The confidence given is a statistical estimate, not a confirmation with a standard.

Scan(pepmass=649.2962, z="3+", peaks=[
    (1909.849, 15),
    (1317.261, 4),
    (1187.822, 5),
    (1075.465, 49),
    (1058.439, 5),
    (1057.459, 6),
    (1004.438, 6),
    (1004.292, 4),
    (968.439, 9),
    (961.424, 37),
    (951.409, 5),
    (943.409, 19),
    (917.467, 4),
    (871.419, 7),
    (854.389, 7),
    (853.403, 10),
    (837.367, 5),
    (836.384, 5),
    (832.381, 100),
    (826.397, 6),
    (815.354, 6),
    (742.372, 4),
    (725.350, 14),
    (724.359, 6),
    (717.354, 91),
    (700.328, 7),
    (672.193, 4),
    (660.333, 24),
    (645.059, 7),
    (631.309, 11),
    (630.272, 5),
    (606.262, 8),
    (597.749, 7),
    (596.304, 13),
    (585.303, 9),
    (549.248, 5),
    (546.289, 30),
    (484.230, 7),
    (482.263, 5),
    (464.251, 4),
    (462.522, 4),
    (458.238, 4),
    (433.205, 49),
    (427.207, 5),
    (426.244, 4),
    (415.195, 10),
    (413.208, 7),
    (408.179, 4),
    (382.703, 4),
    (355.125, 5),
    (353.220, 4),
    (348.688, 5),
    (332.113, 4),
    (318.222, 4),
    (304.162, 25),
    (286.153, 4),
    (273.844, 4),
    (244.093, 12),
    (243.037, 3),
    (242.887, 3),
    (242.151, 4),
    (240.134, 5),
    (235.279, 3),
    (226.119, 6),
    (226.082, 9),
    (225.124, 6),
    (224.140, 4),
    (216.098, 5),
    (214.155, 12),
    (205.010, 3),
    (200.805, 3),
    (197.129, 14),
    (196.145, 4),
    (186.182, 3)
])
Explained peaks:
- 832.381: y7
- 717.354: y6
- 1075.465: y9
- 433.205: y3
- 961.424: y8
- 546.289: y4
- 304.162: y2
- 660.333: y5
- 943.409: y8-H2O
- 725.350: b6-NH3
- 596.304: b5-NH3
- 244.093: internal EN
- 214.155: a2
- 853.403: b7-H2O
- 415.195: y3-H2O
- 226.082: internal EN-H2O
- 968.439: b8-NH3
- 606.262: b10-H2O++
- 484.230: b8-H2O++
- 871.419: b7
- 854.389: b7-NH3
- 700.328: y6-NH3
- 225.124: b2-NH3
- 724.359: b6-H2O
- 1057.459: y9-H2O
- 815.354: y7-NH3
- 216.098: internal EN-CO
- 427.207: b7-H2O++
- 1058.439: y9-NH3
- 482.263: b4-NH3
- 549.248: b9-NH3++
- 408.179: y7-NH3++
- 742.372: b6
- 353.220: b3-NH3
- 242.151: b2
- 286.153: y2-H2O
- 224.140: b2-H2O
Peptide: QLKENEENEDGNIEER, 99%
Mods: none | Molecular formula: C77H124N24O35 | Error: +0.3 ppm | Intensity explained: 76% | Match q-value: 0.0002 | Source protein: Pre-mRNA-splicing helicase BRR2 (BRR2, P32639) | Organism: Saccharomyces cerevisiae | Order not shown by the fragments: Q1-L2, K3-E6, E15-R16

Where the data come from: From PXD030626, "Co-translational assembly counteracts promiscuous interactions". The sample was taken from Saccharomyces cerevisiae. Proteolysis was carried out with trypsin. Note that the instrument was Orbitrap Fusion Lumos. The software merged each recognised isotope cluster into one peak at charge 1.